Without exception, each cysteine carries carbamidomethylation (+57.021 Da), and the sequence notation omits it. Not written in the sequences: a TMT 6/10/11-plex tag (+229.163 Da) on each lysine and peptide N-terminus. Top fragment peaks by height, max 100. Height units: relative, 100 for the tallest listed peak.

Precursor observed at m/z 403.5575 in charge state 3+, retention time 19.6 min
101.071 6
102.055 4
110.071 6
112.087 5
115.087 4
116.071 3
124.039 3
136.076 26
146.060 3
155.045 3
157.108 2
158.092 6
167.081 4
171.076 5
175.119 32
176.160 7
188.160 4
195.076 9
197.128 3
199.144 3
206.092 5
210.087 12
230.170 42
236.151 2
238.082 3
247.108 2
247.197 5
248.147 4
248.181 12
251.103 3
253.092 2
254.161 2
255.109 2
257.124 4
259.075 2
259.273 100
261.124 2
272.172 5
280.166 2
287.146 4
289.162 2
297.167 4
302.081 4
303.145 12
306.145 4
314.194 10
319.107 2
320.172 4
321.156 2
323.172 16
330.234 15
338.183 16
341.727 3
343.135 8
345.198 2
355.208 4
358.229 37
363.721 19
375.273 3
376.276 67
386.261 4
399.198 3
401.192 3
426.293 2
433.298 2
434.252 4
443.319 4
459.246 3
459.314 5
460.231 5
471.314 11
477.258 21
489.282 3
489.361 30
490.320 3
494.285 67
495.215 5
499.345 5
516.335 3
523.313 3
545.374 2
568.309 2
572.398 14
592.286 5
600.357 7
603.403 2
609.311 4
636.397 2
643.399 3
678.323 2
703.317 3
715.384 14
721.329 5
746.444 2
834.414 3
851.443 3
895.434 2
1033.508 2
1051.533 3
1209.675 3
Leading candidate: QLEDYRR (prob. 98%)
Elemental formula: C49[13C]4H86N15[15N]O16
Explained intensity: 38%
Bonds covered: 5 of 6
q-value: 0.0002
Organism: Bacillus subtilis
Observed mass: 1207.651 Da
Order taken from the database: Y5-R6
Assignments: [(494.285, "y3"), (230.170, "tag ion"), (358.229, "b1"), (175.119, "y1"), (136.076, "imm. Y"), (477.258, "y3-NH3"), (330.234, "a1"), (715.384, "b4"), (471.314, "b2"), (314.194, "y2-NH3"), (600.357, "b3"), (101.071, "imm. Q"), (158.092, "y1-NH3"), (112.087, "imm. R-NH3"), (721.329, "y5-NH3"), (592.286, "y4-NH3"), (102.055, "imm. E"), (443.319, "a2"), (609.311, "y4"), (834.414, "y6-NH3"), (851.443, "y6"), (157.108, "y1-H2O")]

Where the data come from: Sample source (organism): Bacillus subtilis PY79. The sample: strain: PY79; material: mature spores; extract: high pH reversed-phase peptide fraction; fraction: 2. Protein cleavage by trypsin. Recorded on Orbitrap Fusion.